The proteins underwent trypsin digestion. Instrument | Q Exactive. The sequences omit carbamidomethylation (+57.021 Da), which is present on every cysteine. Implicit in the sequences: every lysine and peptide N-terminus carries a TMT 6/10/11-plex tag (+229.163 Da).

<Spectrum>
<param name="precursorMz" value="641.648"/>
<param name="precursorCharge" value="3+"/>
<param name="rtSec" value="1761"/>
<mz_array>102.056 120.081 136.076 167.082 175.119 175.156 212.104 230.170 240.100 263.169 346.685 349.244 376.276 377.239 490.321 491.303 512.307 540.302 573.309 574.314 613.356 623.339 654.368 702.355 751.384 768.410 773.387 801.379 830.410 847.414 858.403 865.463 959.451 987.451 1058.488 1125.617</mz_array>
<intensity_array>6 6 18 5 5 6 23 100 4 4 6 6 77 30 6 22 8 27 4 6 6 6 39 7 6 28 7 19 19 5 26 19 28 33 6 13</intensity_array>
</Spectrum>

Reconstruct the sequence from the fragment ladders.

Precursor m/z 641.648 at 3+ works out to 1921.922 Da neutral mass.

y-ion ladder, read starting at the C-terminus, from H2O plus a proton (19.018):
y1 376.276: +357.258 = K(+229.16)
y2 491.303: +115.027 = D
y3 654.368: +163.065 = Y
y4 768.410: +114.042 = N
y5 865.463: +97.053 = P
Taking the last y ion from MH+ leaves 1057.47 = a gap of unknown composition

Beginning at a proton (1.007), read the b ions from the N-terminus:
b1 377.239: +376.232 = F with the terminal +229.16
b2 540.302: +163.063 = Y
b4 801.379: +261.077 = maybe C(+57.02) + T, or M(+15.99) + N; order not shown
b5 858.403: +57.024 = G
b6 987.451: +129.048 = E
b7 1058.488: +71.037 = A

Combined: FY<261.077>GEAPNYDK. These steps give only the mass of each gap.

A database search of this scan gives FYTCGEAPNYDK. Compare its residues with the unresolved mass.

TC(cam) weighs 261.078, for the gap of 261.077.
Total: 1921.929 Da calculated, 1921.922 Da from the precursor.

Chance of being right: 0.99
Fragment ions: 102.056 [immonium E], 120.081 [immonium F], 136.076 [immonium Y], 212.104 [internal PN], 230.170 [whole tag], 349.244 [a1], 376.276 [y1], 377.239 [b1], 491.303 [y2], 512.307 [a2], 540.302 [b2], 613.356 [a3], 623.339 [b3-H2O], 654.368 [y3], 751.384 [y4-NH3], 768.410 [y4], 773.387 [a4], 801.379 [b4], 830.410 [a5], 858.403 [b5], 865.463 [y5], 959.451 [a6], 987.451 [b6], 1058.488 [b7]